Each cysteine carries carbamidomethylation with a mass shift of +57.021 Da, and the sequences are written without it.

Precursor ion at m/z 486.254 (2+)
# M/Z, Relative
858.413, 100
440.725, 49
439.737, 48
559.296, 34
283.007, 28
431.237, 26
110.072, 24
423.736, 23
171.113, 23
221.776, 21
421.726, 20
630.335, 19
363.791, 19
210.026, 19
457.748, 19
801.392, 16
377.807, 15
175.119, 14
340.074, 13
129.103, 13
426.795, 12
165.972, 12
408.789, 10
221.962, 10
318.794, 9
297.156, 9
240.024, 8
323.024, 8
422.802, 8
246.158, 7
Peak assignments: 175.119: y1+; 246.158: y2+; 431.237: y4+; 559.296: y5+; 630.335: y6+; 801.392: y8+; 858.413: y9+; 171.113: b2+
ID: IGGNAQNAAR
ID confidence: 99%
Theoretical neutral mass: 970.4944 Da
Share of listed intensity explained: 38%
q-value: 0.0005
Order taken from the database: G3-N4, N7-A8

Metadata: The protein sample was treated with trypsin for digestion. Instrument of acquisition: Orbitrap Fusion. Fragment m/z values are singly charged equivalents where a charge could be assigned, and as recorded otherwise.